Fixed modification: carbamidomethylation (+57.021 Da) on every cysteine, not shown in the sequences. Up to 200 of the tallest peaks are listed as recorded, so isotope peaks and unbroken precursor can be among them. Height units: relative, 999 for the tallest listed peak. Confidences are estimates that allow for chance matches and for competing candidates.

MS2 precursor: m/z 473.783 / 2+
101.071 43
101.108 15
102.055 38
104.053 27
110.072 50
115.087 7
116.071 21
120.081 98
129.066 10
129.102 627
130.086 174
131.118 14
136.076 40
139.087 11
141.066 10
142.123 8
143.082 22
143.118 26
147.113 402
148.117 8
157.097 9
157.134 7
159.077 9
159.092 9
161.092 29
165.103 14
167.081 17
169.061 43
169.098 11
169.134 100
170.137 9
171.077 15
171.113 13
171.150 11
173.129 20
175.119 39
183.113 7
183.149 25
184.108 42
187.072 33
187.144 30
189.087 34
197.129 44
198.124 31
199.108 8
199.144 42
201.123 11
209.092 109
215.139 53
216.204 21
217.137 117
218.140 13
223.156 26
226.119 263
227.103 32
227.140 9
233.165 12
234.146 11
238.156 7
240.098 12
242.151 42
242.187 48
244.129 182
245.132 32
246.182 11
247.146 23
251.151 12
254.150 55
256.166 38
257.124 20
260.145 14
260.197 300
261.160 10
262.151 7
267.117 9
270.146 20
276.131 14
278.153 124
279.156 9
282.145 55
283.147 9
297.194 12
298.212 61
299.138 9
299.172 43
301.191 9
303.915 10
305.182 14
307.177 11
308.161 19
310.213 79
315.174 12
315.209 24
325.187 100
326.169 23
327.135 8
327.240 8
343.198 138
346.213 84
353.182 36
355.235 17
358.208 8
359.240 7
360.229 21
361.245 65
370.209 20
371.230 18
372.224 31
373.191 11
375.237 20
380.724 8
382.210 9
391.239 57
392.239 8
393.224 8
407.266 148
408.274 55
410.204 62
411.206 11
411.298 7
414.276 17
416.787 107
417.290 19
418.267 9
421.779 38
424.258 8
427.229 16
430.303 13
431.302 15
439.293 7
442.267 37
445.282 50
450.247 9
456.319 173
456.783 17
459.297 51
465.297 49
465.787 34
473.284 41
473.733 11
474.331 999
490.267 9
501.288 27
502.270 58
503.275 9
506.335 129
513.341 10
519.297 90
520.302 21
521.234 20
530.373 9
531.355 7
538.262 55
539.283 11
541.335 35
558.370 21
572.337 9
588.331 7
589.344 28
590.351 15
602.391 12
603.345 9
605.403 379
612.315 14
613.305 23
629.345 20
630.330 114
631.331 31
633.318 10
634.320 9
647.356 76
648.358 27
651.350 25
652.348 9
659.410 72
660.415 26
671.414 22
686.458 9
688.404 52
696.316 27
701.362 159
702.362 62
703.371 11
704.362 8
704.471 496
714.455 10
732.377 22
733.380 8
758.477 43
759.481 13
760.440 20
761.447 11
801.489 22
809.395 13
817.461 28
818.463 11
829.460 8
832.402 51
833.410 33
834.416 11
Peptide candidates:
* STVGALLASK 50%
Observed mass: 945.551 Da
Fragment matches:
- 147.113: y1
- 234.146: y2
- 305.182: y3
- 418.267: y4
- 531.355: y5
- 602.391: y6
- 659.410: y7
- 758.477: y8
- 189.087: b2
- 129.102: y1-H2O
- 130.086: y1-NH3
- 513.341: y5-H2O
- 371.230: y8-NH3²⁺
- 171.077: b2-H2O
- 270.146: b3-H2O
- 161.092: a2
- 101.108: Imm-K
- 148.117: y1 iso1
- 660.415: y7 iso1
- 759.481: y8 iso1
Probably co-isolated: DKVVVFLK (2+, m/z 474.30): b2 244.129, y2 260.197, b3 343.198, y3 407.266, b4 442.267, y4 506.335, b5 541.335, y5 605.403, b6 688.404, y6 704.471, b7 801.489

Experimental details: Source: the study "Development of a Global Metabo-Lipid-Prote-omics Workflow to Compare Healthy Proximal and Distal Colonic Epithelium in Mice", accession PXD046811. The sample under study is from Mus musculus. Sample details: genotype: wild type; health: healthy. The proteins had been digested by trypsin. The measurements used Q Exactive HF-X as the mass spectrometer and HCD for fragmentation.